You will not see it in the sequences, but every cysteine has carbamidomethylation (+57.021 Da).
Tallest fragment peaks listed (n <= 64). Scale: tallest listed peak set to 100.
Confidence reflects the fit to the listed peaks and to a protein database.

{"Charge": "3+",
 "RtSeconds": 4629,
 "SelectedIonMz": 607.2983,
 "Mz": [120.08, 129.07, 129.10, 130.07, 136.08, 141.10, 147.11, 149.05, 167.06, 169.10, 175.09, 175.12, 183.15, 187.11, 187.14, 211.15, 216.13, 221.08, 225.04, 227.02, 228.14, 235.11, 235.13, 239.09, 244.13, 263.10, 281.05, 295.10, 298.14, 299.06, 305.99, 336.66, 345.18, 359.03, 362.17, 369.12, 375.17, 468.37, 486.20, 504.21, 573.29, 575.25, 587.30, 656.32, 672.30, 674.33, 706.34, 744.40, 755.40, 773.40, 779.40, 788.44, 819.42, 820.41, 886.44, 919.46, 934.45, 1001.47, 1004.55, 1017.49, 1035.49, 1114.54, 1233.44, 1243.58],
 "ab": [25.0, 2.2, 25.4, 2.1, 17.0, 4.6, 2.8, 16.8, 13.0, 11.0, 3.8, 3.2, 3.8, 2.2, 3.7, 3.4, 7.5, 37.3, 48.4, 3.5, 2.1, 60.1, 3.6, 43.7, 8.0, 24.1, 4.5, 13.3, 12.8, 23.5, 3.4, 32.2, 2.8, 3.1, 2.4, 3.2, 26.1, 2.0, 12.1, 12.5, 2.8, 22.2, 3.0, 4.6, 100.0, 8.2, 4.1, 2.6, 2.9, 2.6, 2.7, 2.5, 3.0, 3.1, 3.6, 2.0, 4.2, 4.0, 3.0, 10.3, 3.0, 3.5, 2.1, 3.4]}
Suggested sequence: DFVSKELDTLPAEMD[Dehydrated]K
ID confidence: high, 90%
Elemental formula: C80H126N18O28S
Monoisotopic mass: 1818.8710 Da
Error: +1.2 ppm
Neutral mass: 1818.873 Da
Explained peaks: 120.08 [imm(F)]; 129.10 [y1-H2O]; 141.10 [int(PA-CO)]; 147.11 [y1]; 169.10 [int(PA)]; 183.15 [int(LP-CO)]; 187.11 [int(VS)]; 211.15 [int(LP)]; 216.13 [int(SK)]; 235.11 [a2]; 244.13 [y2]; 263.10 [b2]; 298.14 [int(PAE)]; 336.66 [y6^2+]; 345.18 [int(SKE)]; 362.17 [b3]; 375.17 [y3]; 486.20 [y4-H2O]; 504.21 [y4]; 575.25 [y5]; 672.30 [y6]; 706.34 [b6]; 779.40 [y14^2+]; 819.42 [b7]; 886.44 [y8]; 934.45 [b8]; 1001.47 [y9]; 1017.49 [b9-H2O]; 1035.49 [b9]; 1114.54 [y10]; 1243.58 [y11]

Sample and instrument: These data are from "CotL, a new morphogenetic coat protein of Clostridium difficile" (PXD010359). The sample was prepared from Clostridioides difficile 630. Conditions of this sample: strain: 630; material: spores; extract: total spore proteins, urea 8 M. Proteolysis: trypsin. MS instrument: Q Exactive HF | fragmentation: HCD.